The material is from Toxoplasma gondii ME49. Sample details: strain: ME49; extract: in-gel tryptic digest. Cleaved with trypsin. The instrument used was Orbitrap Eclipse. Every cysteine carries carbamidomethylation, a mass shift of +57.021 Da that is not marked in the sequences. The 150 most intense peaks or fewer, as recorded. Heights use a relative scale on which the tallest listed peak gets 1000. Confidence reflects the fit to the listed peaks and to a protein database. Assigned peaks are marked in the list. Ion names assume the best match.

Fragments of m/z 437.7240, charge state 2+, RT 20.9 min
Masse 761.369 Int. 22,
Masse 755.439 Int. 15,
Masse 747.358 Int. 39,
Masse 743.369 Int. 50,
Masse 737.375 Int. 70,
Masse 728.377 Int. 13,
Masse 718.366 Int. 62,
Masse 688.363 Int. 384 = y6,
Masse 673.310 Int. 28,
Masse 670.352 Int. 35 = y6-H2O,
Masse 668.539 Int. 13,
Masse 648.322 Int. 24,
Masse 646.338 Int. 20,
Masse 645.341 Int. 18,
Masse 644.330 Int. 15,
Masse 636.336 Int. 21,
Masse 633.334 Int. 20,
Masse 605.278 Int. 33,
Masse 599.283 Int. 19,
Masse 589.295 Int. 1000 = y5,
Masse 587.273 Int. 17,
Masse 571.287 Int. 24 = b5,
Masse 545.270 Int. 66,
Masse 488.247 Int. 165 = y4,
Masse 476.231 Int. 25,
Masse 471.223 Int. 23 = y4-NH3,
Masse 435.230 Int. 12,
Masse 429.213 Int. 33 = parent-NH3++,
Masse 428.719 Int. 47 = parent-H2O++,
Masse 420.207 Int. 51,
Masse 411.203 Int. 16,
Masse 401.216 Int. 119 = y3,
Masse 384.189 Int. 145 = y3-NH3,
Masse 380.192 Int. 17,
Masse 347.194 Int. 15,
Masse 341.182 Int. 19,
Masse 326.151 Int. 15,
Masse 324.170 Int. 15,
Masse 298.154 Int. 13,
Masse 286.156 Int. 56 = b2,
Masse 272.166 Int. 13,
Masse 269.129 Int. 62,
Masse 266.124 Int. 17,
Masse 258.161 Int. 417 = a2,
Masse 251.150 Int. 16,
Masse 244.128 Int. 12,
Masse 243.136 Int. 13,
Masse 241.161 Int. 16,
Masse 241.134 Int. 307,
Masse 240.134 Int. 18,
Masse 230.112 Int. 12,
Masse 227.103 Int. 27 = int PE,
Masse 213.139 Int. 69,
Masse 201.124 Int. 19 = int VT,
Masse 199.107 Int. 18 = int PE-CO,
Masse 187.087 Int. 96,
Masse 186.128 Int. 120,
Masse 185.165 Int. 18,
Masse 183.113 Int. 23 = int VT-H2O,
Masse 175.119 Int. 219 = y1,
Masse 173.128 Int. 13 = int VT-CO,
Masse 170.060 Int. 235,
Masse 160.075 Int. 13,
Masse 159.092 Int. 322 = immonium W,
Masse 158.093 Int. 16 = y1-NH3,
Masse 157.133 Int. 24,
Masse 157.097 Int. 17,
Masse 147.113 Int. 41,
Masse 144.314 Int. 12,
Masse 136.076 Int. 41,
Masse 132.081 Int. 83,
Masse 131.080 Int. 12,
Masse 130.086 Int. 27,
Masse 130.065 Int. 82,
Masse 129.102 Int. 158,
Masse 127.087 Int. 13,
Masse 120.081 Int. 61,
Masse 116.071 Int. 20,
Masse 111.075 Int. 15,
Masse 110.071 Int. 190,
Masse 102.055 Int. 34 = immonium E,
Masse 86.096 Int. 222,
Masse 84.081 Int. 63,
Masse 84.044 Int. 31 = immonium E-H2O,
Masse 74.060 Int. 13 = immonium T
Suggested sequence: WVTSPER
Confidence: confident
Modifications: none; Calculated monoisotopic mass: 873.4345 Da; Mass error: -1.2 ppm; Protein: DnaJ domain-containing protein (TGME49_226068, A0A125YK57); Residues: 17-23; Species: Toxoplasma gondii; Measured neutral mass: 873.433 Da; Residues whose order the peaks leave open: none